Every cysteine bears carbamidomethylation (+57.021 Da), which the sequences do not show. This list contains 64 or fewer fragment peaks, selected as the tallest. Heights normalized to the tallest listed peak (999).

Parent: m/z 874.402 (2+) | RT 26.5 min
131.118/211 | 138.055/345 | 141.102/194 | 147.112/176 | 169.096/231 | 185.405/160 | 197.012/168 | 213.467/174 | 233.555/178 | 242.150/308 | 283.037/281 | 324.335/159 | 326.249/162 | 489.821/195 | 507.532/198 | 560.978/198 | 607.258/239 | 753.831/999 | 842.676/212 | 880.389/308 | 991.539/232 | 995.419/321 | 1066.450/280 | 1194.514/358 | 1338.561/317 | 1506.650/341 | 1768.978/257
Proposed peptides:
1) LQPAGSGAADSSVSDEEK | good, 90%
Modifications: none | Calculated mass: 1746.7908 Da | Share of listed intensity explained: 57% | Bond coverage: 8 of 17 | Source protein: Dual E2 ubiquitin-conjugating enzyme/E3 ubiquitin-protein ligase BIRC6 (BIRC6, A0A671VE82) | Protein's organism: Sparus aurata | Precursor neutral mass: 1746.789 Da | Residues the ladder does not order: L1-Q2, P3-A4, G5-S6, G7-A8, S11-V13, S14-E17
Fragment annotation: 147.112 = y1 | 607.258 = y5 | 880.389 = y8 | 995.419 = y9 | 1066.450 = y10 | 1194.514 = y12 | 1338.561 = y14 | 1506.650 = y16 | 753.831 = y16++ | 242.150 = b2 | 141.102 = internal PA-CO | 169.096 = internal PA

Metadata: Source species: Sparus aurata. Sample details: material: liver; trial: overcrowding; time: 54 days. Protein digestion was performed with trypsin. For these measurements the instrument was Q Exactive.